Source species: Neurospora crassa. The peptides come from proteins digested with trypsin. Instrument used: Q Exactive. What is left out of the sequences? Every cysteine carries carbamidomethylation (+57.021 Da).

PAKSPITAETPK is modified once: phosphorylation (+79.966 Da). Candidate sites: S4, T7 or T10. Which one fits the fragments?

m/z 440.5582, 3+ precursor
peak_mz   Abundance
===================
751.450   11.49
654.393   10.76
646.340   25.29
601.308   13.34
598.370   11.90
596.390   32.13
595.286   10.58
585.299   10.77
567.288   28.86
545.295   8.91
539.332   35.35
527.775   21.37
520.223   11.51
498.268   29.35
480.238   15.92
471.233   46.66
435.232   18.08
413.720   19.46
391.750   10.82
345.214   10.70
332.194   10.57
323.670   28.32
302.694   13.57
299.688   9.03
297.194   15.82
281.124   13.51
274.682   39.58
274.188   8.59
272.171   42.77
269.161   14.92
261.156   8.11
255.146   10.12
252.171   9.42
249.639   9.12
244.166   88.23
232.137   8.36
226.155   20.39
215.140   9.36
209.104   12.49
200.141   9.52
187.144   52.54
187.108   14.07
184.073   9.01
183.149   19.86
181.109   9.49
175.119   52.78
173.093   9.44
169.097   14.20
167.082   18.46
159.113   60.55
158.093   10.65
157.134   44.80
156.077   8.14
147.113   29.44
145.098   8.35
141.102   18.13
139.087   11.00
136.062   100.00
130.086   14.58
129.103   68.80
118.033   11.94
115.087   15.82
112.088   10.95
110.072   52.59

A fit to b5++ at 281.124, y6++ at 323.670 and y6+ at 646.340 is obtained with S4 and not with T7. S4, not T10, is consistent with b5++ at 281.124, y6++ at 323.670 and y6+ at 646.340. The modification is assigned to S4: PAKS[Phospho]PITAETPK.

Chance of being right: 99%
Explained peaks: y2+ = 244.166; y1-H2O+ = 129.103; y1+ = 147.113; y10-H2O++ = 567.288; y6++ = 323.670; y6+ = 646.340; y2-H2O+ = 226.155; a2+ = 141.102; b3+ = 297.194; y1-NH3+ = 130.086; b2+ = 169.097; b5++ = 281.124; y3+ = 345.214; y5+ = 545.295; b5-H3PO4++ = 232.137